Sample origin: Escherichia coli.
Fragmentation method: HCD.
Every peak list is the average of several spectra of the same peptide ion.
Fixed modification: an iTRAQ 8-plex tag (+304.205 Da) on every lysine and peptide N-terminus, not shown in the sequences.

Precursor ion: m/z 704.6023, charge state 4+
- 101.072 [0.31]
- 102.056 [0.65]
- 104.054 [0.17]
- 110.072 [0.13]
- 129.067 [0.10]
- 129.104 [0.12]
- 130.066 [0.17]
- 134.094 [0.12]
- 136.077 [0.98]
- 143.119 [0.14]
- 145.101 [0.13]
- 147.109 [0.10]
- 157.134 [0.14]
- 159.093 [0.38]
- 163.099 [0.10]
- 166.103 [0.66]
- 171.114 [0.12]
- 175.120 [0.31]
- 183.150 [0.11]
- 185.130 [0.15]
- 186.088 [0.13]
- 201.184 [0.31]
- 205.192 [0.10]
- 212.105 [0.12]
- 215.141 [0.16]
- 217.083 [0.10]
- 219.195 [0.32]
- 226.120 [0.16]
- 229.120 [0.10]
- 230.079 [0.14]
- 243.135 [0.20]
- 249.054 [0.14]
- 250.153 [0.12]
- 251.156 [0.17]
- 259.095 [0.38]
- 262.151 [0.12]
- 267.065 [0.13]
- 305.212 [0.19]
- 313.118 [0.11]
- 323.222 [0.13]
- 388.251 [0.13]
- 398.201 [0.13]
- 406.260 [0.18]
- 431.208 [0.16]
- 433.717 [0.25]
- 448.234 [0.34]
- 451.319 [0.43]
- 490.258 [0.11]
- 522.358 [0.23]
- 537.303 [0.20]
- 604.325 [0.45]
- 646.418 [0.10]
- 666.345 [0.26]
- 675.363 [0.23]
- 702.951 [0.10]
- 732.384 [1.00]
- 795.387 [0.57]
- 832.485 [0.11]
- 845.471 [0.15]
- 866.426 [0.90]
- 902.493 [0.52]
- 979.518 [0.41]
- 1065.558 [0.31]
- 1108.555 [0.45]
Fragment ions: 175.120 y1 +R | 262.151 y2 +S | 448.234 y3 +W | 604.325 y5 +GV | 675.363 y6 +A | 732.384 y7 +G | 845.471 y8 +L | 902.493 y9 +G | 1065.558 y10 +Y | 406.260 b1 +T | 537.303 b2 +M | 666.345 b3 +E | 795.387 b4 +E | 866.426 b5 +A | 979.518 b6 +L | 1108.555 b7 +E | 431.208 y3-17 | 129.067 int(GA) | 143.119 int(GL-28) | 157.134 int(AL-28) | 171.114 int(GL) | 185.130 int(AL) | 186.088 int(AN) | 215.141 int(LE-28) | 217.083 int(DT) | 230.079 int(ND) | 243.135 int(LE) | 259.095 int(EE) | 101.072 imm(Q) | 102.056 imm(E) | 104.054 imm(M) | 136.077 imm(Y) | 159.093 imm(W) | 305.212 tag ion
Best hit: TMEEALELANDTQYGLGAGVWSR, 99%
Modifications: only the fixed ones | Chemical formula: C115[13C]7H191N32[15N]O41S | Calculated mass: 2814.3801 Da | Intensity explained: 68% | Bonds covered: 16 of 22 | Protein: Aldehyde dehydrogenase B (aldB, P37685) | Residues: 421-443